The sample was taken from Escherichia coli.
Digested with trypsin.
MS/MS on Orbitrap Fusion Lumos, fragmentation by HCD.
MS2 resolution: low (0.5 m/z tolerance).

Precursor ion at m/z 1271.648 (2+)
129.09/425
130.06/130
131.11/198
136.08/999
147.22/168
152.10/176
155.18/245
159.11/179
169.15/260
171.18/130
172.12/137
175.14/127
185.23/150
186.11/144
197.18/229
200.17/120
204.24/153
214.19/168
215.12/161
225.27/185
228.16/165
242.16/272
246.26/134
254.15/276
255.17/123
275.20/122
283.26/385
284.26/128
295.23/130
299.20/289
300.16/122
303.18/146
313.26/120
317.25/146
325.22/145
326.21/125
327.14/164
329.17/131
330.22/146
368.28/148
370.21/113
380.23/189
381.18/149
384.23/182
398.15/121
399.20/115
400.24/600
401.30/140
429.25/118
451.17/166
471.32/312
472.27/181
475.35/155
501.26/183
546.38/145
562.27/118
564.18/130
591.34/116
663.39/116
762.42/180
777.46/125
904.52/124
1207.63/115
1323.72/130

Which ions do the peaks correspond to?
{"y1-H2O": 129.09, "imm(Y)": 136.08, "y1": 147.22, "a2": 214.19, "y2-H2O": 228.16, "b2": 242.16, "y2": 246.26, "b3-H2O": 295.23, "y3": 303.18, "b3": 313.26, "y4": 400.24, "y4 13C": 401.30, "y5": 501.26, "b5": 591.34, "y7": 762.42, "a7": 777.46, "b8": 904.52, "y23^2+": 1207.63, "y13": 1323.72}

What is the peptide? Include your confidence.
KIAYDTLVMALGSTSNDFNTPGVK
Match confidence: 99%
Competing matches: none found

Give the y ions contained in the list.
y1, y2, y3, y4, y5, y7, y13 and y23.

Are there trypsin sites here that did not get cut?
No cut occurred after K1, so the count is 1.